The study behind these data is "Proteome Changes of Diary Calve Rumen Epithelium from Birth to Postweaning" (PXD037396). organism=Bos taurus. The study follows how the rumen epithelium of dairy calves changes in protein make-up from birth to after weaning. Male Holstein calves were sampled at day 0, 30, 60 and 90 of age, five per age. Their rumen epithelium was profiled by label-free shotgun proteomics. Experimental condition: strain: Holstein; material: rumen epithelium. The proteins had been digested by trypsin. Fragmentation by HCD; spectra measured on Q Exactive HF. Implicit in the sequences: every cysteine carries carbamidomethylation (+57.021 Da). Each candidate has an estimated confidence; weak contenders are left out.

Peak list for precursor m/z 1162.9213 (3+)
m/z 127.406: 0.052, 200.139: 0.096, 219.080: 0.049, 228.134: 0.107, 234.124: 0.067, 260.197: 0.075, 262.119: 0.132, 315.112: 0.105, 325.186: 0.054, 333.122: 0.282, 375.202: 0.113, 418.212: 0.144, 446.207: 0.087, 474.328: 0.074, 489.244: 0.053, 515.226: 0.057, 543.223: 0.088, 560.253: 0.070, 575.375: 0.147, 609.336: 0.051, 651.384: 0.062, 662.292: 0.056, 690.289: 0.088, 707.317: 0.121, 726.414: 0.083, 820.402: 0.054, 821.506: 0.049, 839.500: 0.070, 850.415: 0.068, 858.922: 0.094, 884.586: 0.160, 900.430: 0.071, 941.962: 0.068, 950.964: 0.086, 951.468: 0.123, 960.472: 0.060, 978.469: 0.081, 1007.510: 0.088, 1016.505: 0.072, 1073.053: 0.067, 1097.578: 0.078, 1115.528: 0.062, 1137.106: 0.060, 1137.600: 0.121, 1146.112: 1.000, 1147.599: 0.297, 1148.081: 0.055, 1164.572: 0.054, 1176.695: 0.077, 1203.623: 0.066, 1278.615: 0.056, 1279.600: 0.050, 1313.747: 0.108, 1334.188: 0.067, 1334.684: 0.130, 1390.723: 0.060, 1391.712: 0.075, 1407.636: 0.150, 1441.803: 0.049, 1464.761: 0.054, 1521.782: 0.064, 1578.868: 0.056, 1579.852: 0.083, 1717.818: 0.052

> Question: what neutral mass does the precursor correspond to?
It comes to 3485.742 Da, via (m/z − 1.00728) × 3.

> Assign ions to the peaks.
{"y2 +IK": 260.197, "y4 +TL": 474.328, "y5 +T": 575.375, "y8 +PLV": 884.586, "y10 +YE": 1176.695, "y11 +H": 1313.747, "y12 +Q": 1441.803, "y13 +H": 1578.868, "y18^2+": 1097.578, "y19^2+ +P": 1146.112, "y20^2+ +D": 1203.623, "y22^2+ +NF": 1334.188, "y23^2+ +L": 1390.723, "b2 +MS": 219.080, "b3 +N": 333.122, "b4 +I": 446.207, "b5 +N": 560.253, "b6 +F": 707.317, "b7 +L": 820.402, "y19-H2O^2+": 1137.106, "y19-NH3^2+": 1137.600, "b3-H2O": 315.112, "b5-NH3": 543.223, "b6-NH3": 690.289, "a4": 418.212, "int. NI-CO": 200.139, "int. NI": 228.134, "int. NF-CO": 234.124, "int. NF": 262.119, "int. INF": 375.202, "int. NINF": 489.244, "y22^2+ 13C": 1334.684}

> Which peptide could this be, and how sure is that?
MSNINFLNFDPPIEEFHQHYEPLVTTLIK
Assignment confidence: 99%